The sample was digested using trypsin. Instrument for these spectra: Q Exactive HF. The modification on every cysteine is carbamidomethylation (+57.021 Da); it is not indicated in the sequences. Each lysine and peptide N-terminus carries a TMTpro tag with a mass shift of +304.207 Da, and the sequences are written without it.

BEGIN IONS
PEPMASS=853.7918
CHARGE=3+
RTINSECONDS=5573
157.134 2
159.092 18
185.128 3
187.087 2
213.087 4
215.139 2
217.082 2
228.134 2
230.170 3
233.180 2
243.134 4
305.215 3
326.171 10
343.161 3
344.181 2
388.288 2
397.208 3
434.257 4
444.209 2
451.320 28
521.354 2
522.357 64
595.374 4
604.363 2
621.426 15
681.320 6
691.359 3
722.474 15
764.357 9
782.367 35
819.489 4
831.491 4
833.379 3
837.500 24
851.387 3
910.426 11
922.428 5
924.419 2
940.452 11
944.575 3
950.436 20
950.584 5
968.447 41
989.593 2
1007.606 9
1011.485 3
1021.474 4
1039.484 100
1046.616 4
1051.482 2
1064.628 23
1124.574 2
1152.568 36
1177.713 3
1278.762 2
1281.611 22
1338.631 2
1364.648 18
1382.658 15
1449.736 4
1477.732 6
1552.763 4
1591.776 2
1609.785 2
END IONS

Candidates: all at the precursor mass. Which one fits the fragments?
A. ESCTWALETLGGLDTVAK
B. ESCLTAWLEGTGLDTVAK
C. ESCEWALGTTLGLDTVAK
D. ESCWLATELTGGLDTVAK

(A)
In terms of matched b and y ions, the counts are 20 for A, 12 for B, 12 for C and 15 for D.

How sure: 99%
Marked peaks: 451.320 y1 | 522.357 y2 | 621.426 y3 | 722.474 y4 | 837.500 y5 | 950.584 y6 | 1007.606 y7 | 1064.628 y8 | 1177.713 y9 | 1278.762 y10 | 434.257 b1 | 681.320 b3 | 782.367 b4 | 968.447 b5 | 1039.484 b6 | 1152.568 b7 | 1281.611 b8 | 1382.658 b9 | 1552.763 b11 | 1609.785 b12 | 819.489 y5-H2O | 989.593 y7-H2O | 1046.616 y8-H2O | 764.357 b4-H2O | 950.436 b5-H2O | 1021.474 b6-H2O | 1364.648 b9-H2O | 1477.732 b10-H2O | 1591.776 b12-H2O | 940.452 a5 | 1011.485 a6 | 1124.574 a7 | 157.134 internal AL-CO | 185.128 internal AL | 215.139 internal TL | 217.082 internal DT | 228.134 internal LGG | 243.134 internal LE | 326.171 internal LET-H2O | 343.161 internal GGLD | 344.181 internal LET | 159.092 imm. W | 305.215 tag ion